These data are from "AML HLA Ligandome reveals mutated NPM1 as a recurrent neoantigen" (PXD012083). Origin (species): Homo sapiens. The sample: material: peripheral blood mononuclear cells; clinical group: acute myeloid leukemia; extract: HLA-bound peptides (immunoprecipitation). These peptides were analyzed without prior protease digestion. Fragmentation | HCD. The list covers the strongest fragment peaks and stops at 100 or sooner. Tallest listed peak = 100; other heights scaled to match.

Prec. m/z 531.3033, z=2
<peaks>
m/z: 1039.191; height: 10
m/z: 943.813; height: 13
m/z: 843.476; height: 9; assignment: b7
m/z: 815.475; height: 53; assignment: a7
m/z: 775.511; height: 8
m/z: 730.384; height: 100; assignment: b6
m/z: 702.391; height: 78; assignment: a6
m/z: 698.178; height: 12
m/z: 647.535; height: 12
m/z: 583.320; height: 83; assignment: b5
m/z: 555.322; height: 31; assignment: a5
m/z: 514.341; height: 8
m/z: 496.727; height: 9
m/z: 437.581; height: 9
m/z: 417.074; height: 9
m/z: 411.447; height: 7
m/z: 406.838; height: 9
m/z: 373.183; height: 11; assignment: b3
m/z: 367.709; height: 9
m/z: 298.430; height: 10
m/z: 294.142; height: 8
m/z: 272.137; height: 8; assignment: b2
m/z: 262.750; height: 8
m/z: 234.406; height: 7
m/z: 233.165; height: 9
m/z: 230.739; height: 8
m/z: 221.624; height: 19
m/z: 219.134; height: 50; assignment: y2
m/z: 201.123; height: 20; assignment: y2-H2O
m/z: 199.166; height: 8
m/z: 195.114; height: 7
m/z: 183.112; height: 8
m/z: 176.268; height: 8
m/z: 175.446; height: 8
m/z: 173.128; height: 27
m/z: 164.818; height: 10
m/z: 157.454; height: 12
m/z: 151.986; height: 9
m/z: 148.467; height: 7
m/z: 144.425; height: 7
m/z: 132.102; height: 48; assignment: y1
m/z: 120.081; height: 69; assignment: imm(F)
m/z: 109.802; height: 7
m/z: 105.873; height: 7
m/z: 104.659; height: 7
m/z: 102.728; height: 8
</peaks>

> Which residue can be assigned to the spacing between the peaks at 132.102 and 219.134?
The separation is 87.032, consistent with serine (S) at residue mass 87.032.

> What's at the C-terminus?
Leucine or isoleucine, symbol L/I.

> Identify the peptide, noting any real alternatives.
DRTPLFISL, 99%

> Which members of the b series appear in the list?
b2, b3, b5, b6 and b7.

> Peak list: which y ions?
y1 and y2.

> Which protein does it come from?
Phosphatidylinositol-3,5-bisphosphate 3-phosphatase MTMR14 (MTMR14, Q8NCE2), residues 335 to 343.